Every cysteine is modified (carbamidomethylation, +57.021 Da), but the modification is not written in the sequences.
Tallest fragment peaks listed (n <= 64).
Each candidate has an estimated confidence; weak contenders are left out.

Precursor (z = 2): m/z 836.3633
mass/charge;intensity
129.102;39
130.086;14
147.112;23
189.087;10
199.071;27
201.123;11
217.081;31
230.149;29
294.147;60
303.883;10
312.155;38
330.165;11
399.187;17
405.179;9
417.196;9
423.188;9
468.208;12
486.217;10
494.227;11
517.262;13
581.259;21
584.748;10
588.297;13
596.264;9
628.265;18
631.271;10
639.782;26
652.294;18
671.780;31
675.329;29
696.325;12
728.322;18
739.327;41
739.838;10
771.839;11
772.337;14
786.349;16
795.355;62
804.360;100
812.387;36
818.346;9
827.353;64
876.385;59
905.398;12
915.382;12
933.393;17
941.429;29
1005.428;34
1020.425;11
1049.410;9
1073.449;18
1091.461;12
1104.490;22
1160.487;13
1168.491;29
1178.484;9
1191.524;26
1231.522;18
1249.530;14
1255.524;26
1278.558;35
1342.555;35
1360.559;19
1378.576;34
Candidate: ESLSSYEHSASAEM[Oxidation]K - 0.99
PTMs: oxidation on M14
Elemental formula: C68H106N18O29S
Precursor error: +1.6 ppm
Share of listed intensity explained: 91%
From protein: Titin (TTN, Q8WZ42)
Residues: 33450-33464
Order not fixed by the main ion series: none
Matched peaks: y1+ = 147.112, y2+ = 294.147, y3+ = 423.188, y4+ = 494.227, y5+ = 581.259, y6+ = 652.294, y7+ = 739.327, y8+ = 876.385, y9+ = 1005.428, y10+ = 1168.491, y10++ = 584.748, y11+ = 1255.524, y11++ = 628.265, y12+ = 1342.555, y12++ = 671.780, y13++ = 728.322, y14++ = 771.839, b2+ = 217.081, b3+ = 330.165, b4+ = 417.196, b8+ = 933.393, b9+ = 1020.425, b10+ = 1091.461, b11+ = 1178.484, b12+ = 1249.530, b13+ = 1378.576, y1-H2O+ = 129.102, y1-NH3+ = 130.086, y2-CH4SO+ = 230.149, y3-H2O+ = 405.179, y5-CH4SO+ = 517.262, y6-CH4SO+ = 588.297, y7-CH4SO+ = 675.329, y8-CH4SO+ = 812.387, y9-CH4SO+ = 941.429, y10-CH4SO+ = 1104.490, y11-CH4SO+ = 1191.524, y11-CH4SO++ = 596.264, y12-CH4SO+ = 1278.558, y12-CH4SO++ = 639.782, y13-CH4SO++ = 696.325, y14-CH4SO++ = 739.838, b2-H2O+ = 199.071, b3-H2O+ = 312.155, b4-H2O+ = 399.187, b5-H2O+ = 486.217, b8-H2O+ = 915.382, b10-H2O+ = 1073.449, b11-H2O+ = 1160.487, b12-H2O+ = 1231.522, b13-H2O+ = 1360.559, a2+ = 189.087, a8+ = 905.398, p-CH4SO++ = 804.360, p-H2O++ = 827.353, int SL = 201.123, y14++ M+1 = 772.337

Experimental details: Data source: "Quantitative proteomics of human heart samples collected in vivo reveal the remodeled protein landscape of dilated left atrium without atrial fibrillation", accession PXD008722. The sample material stems from Homo sapiens. Sample details: material: right atrium biopsy; clinical group: mitral valve regurgitation; fraction: 1. Cleavage enzyme: trypsin. For these measurements the instrument was Q Exactive and fragmentation was done by HCD.